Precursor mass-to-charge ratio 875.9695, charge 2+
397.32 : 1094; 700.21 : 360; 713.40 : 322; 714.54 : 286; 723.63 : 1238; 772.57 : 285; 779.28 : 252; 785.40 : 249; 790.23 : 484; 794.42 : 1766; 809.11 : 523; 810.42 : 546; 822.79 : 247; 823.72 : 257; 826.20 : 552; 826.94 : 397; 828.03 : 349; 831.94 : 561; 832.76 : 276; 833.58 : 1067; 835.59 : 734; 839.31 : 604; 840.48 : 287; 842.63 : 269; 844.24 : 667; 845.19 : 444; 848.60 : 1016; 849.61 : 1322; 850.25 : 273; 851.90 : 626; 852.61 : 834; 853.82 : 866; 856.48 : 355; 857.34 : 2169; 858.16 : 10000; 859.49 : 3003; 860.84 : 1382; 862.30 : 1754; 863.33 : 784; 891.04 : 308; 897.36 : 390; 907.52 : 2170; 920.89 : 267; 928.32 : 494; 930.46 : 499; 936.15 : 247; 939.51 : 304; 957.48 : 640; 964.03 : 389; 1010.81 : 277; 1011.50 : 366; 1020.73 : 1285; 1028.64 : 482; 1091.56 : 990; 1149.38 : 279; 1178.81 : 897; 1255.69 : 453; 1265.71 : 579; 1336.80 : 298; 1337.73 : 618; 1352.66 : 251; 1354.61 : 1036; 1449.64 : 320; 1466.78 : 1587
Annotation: 397.32 (y3 +SYK) | 723.63 (y6 +NLV) | 794.42 (y7 +A) | 907.52 (y8 +I) | 1020.73 (y9 +I) | 1091.56 (y10 +A) | 1178.81 (y11 +S) | 1265.71 (y12 +S) | 1352.66 (y13 +S) | 1466.78 (y14 +N) | 844.24 (b9) | 957.48 (b10 +I) | 1028.64 (b11 +A) | 1255.69 (b13 +NL) | 1354.61 (b14 +V) | 713.40 (b8-H2O) | 939.51 (b10-H2O) | 1011.50 (b11-NH3) | 1336.80 (b14-H2O) | 1337.73 (b14-NH3) | 845.19 (b9 M+1)
Sequence: NGINSSSAIIANLVSYK, confident, 99%
Elemental formula: C76H127N21O26
Calculated mass: 1749.9261 Da
Backbone bonds with an ion: 11 of 16
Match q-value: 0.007
From protein: Putative uncharacterized oxidoreductase YGL039W (YGL039W, P53183)
Protein positions: 216-232
Taxon: Saccharomyces cerevisiae
Observed mass: 1749.924 Da
Order taken from the database: N1-I3, N12-L13, S15-K17

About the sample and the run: Species sampled: Saccharomyces cerevisiae. Proteolysis: trypsin. For these measurements the instrument was LTQ Orbitrap. Fragment masses are of low resolution, good to about 0.5 m/z.